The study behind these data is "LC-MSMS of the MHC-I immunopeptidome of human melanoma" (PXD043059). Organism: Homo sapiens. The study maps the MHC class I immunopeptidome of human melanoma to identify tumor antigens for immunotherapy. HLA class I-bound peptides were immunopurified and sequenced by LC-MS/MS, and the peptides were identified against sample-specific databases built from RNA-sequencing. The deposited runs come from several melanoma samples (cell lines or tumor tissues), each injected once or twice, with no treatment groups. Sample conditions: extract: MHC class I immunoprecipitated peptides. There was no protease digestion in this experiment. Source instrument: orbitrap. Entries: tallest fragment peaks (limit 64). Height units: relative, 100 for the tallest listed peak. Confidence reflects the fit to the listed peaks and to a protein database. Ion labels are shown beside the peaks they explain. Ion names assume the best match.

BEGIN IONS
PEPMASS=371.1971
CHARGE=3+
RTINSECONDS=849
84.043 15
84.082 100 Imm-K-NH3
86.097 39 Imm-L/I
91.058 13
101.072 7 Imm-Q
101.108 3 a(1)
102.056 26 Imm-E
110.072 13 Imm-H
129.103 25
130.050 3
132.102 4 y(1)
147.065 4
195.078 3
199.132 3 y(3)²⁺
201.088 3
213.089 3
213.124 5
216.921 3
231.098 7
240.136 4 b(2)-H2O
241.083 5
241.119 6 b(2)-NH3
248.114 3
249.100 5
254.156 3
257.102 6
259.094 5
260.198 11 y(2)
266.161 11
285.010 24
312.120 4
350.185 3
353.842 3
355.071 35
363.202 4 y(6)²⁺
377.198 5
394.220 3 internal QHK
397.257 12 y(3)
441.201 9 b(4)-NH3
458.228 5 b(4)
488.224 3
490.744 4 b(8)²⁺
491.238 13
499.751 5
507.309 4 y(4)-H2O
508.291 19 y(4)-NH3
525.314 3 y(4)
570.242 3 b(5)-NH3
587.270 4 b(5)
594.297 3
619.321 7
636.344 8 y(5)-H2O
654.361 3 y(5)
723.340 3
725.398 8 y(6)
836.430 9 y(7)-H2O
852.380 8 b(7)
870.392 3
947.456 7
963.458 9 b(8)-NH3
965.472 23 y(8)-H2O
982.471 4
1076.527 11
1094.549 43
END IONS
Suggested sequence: KEEAEQHKI - confident, 99%
PTMs: none
Calculated monoisotopic mass: 1110.5669 Da
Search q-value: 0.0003
Organism: Homo sapiens
Stretches of unproven order: K1-E3